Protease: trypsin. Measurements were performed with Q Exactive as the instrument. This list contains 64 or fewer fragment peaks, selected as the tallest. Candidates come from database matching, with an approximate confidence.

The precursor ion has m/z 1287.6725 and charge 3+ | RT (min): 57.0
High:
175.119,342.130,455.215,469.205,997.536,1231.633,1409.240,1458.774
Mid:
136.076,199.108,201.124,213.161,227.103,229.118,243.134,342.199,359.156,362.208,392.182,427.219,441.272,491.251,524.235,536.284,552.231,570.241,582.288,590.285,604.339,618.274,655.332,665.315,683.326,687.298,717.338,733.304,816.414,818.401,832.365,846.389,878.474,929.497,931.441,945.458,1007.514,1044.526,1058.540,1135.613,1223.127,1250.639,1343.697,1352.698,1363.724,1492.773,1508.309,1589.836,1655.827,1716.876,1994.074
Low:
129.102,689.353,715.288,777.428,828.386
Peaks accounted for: imm(Y) (136.076) | y1 (175.119) | PE-CO internal (199.108) | a2 (201.124) | VI internal (213.161) | PE internal (227.103) | b2 (229.118) | IE internal (243.134) | PED internal (342.130) | ETGA internal (359.156) | YVV internal (362.208) | DIY internal (392.182) | a4 (427.219) | VVIE internal (441.272) | b4 (455.215) | PANAD internal (469.205) | DIYV internal (491.251) | y4 (536.284) | b5-H2O (552.231) | b5 (570.241) | PEDIY internal (618.274) | a6 (655.332) | b6-H2O (665.315) | b6 (683.326) | y7 (777.428) | b7-H2O (828.386) | b7 (846.389) | y8 (878.474) | b8 (945.458) | y17++ (997.536) | y9 (1007.514) | b9 (1044.526) | y10 (1135.613) | y22-NH3++ (1223.127) | y22++ (1231.633) | y11 (1250.639) | y24-H2O++ (1343.697) | y24++ (1352.698) | y12 (1363.724) | y25++ (1409.240) | y26++ (1458.774) | y13 (1492.773) | y27++ (1508.309) | y28++ (1589.836) | y14 (1655.827) | y17 (1994.074)
Peptide call: DLPEDIYVVIEIPANADPIKYEIDKETGALFVDR (0.99)
Modifications: none
Calculated monoisotopic mass: 3859.9772 Da
Matched intensity: 85%
Bonds covered: 20 of 33
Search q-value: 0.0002
Observed mass: 3859.996 Da